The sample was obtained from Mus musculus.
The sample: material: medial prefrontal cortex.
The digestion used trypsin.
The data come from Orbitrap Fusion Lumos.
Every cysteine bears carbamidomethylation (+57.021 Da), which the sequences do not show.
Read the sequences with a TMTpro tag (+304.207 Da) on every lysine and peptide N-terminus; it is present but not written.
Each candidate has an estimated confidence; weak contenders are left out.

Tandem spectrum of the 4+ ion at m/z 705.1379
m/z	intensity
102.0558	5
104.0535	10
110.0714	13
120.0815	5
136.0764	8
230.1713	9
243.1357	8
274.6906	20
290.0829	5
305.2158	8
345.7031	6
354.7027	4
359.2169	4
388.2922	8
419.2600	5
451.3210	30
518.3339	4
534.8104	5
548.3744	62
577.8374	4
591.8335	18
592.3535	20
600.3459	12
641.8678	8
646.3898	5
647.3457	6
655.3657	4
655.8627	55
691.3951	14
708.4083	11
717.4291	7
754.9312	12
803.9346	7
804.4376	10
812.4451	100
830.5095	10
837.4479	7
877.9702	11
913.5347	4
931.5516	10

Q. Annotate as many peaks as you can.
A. 812.4451 [b12++] | 548.3744 [y2] | 655.8627 [b9++] | 451.3210 [y1] | 274.6906 [y2++] | 591.8335 [b8++] | 110.0714 [imm(H)] | 754.9312 [b11++] | 877.9702 [b13++] | 708.4083 [y3] | 804.4376 [b12-NH3++ M+1] | 830.5095 [b5] | 931.5516 [b6] | 104.0535 [imm(M)] | 243.1357 [IE internal] | 305.2158 [cleaved tag] | 837.4479 [y4] | 803.9346 [b12-NH3++] | 717.4291 [b4] | 647.3457 [b9-NH3++] | 646.3898 [b3] | 419.2600 [b1] | 102.0558 [imm(E)] | 290.0829 [EC internal] | 534.8104 [b7++] | 354.7027 [y3++] | 518.3339 [b2] | 913.5347 [b6-H2O]

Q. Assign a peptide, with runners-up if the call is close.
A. NVQALTHNQVVDMLIECPK (0.99)

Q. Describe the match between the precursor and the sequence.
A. Calculated m/z 705.1366 implies an error of +1.8 ppm.